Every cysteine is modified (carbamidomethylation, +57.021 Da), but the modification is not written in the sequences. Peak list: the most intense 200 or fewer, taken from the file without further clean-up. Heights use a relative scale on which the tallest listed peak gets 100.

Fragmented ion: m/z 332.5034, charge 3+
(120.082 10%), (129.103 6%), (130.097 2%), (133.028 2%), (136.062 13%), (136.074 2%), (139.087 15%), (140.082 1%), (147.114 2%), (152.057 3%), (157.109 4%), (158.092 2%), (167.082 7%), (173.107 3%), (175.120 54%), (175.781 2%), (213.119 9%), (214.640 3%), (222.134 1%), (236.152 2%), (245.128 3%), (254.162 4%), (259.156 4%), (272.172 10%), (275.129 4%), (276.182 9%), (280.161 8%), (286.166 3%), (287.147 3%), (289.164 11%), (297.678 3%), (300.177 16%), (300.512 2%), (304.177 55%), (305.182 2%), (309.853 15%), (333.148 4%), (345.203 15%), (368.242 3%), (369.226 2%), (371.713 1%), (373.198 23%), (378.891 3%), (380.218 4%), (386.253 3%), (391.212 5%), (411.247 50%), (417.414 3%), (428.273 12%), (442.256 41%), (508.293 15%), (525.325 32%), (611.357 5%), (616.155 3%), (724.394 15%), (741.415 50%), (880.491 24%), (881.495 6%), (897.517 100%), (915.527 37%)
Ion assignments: y1 = 175.120, y3 = 428.273, y3^2+ = 214.640, y4 = 525.325, y4^3+ = 175.781, b2 = 304.177, y1-18 = 157.109, y1-17 = 158.092, y3-17 = 411.247, y5-98^2+ = 297.678, y6-98 = 741.415, b2-18 = 286.166, b2-17 = 287.147, b3-98 = 373.198, a2 = 276.182, internal PR = 254.162, F immonium = 120.082, b2 13C = 305.182
Peptide matches:
  RFS[Phospho]PPRR 0.99
Precursor error: +2.2 ppm
Protein match: RNA-binding protein with serine-rich domain 1 (Rnps1, Q99M28)
Neutral mass: 994.488 Da
Residues whose order the peaks leave open: R1-F2, P5-R6

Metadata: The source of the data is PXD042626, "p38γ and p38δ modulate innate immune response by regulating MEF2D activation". The sample was taken from Mus musculus. Peritoneal macrophage lysate (0.5 mg) reduced with TCEP, alkylated with chloroacetamide, trypsin digested; TiO2 phosphopeptide enrichment, HLB desalting; nano reversed-phase LC 240-min gradient, Q Exactive, top-12 data-dependent HCD; PEAKS search. Proteolysis was carried out with trypsin. Instrument of acquisition: Q Exactive HF.